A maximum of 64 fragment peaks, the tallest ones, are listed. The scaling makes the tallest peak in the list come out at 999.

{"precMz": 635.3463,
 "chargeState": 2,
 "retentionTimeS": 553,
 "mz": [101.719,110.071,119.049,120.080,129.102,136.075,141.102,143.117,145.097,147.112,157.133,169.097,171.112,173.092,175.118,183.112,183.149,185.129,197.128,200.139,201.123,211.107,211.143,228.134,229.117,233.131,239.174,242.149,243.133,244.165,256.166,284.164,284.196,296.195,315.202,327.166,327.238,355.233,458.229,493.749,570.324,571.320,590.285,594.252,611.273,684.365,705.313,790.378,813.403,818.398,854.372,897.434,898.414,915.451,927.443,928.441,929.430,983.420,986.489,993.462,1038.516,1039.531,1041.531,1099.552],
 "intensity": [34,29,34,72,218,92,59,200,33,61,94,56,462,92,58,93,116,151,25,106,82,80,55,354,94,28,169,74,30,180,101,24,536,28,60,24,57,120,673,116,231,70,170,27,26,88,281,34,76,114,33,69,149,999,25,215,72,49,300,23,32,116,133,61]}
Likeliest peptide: VAIAPIDNGNTGK - secure
Elemental formula: C54H92N16O19 | Protein match: Ras-related protein Rab-5A (rab5A, Q86JP3) | Residues: 183-195 | Species: Dictyostelium discoideum | Measured neutral mass: 1268.678 Da | Order not shown by the fragments: V1-A2, N8-G12
Annotated peaks:
129.102	y1-H2O
141.102	int(AP-CO)
143.117	a2
147.112	y1
157.133	int(AI-CO)
169.097	int(AP)
171.112	b2
183.149	int(PI-CO)
185.129	int(AI)
201.123	int(ID-CO)
211.143	int(PI)
229.117	int(ID)
256.166	int(AIA)
284.196	b3
327.238	a4
355.233	b4
458.229	y9^2
493.749	y10^2
590.285	y6
611.273	int(PIDNGN)
705.313	y7
818.398	y8
897.434	y9-H2O
915.451	y9
986.489	y10

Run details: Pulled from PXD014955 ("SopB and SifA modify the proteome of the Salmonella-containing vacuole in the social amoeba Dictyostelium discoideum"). The study covers Dictyostelium discoideum and Salmonella enterica subsp. enterica serovar Typhimurium str. 14028S. Recorded for this sample: fraction: gel slice 1. Enzymatic digestion was performed using trypsin. Instrument: Q Exactive, HCD.